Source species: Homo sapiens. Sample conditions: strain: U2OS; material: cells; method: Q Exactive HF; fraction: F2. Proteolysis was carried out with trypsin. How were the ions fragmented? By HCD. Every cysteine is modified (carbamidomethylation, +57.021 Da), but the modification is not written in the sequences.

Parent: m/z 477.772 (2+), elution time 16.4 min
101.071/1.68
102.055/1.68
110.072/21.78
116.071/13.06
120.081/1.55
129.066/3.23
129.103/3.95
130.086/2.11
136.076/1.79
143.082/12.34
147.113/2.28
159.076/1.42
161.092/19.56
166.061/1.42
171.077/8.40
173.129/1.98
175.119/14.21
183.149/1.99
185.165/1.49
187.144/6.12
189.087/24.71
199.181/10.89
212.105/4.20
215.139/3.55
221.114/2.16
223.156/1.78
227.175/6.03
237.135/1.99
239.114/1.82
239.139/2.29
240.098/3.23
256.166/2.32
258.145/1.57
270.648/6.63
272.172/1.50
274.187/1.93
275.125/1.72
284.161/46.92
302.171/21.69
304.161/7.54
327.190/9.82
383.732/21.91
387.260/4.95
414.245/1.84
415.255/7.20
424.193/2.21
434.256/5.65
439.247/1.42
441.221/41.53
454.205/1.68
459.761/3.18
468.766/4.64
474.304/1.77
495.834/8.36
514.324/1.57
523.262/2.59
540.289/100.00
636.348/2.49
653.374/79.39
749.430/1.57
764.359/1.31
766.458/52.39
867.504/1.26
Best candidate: STLIVHER
P(correct): 0.80
Alternative assignments: STLIVHQ(deam)R, probability 0.10
Precursor neutral mass: 953.529 Da
Fragment assignments, taking the likeliest candidate:
- y1, 175.12
- y2, 304.16
- y3, 441.22
- y4, 540.29
- y4(2+), 270.65
- y5, 653.37
- y5(2+), 327.19
- y6, 766.46
- y6(2+), 383.73
- y7, 867.50
- y7(2+), 434.26
- b2, 189.09
- b3, 302.17
- b4, 415.26
- b5, 514.32
- y3-NH3, 424.19
- y4-NH3, 523.26
- y5-NH3, 636.35
- y6-NH3, 749.43
- b2-H2O, 171.08
- b3-H2O, 284.16
- a2, 161.09
- a4, 387.26
- precursor-H2O(2+), 468.77
- internal-TL-CO, 187.14
- internal-LI-CO, 199.18
- internal-TL, 215.14
- internal-LI, 227.18
- internal-VH, 237.14
- imm(E), 102.06
- imm(H), 110.07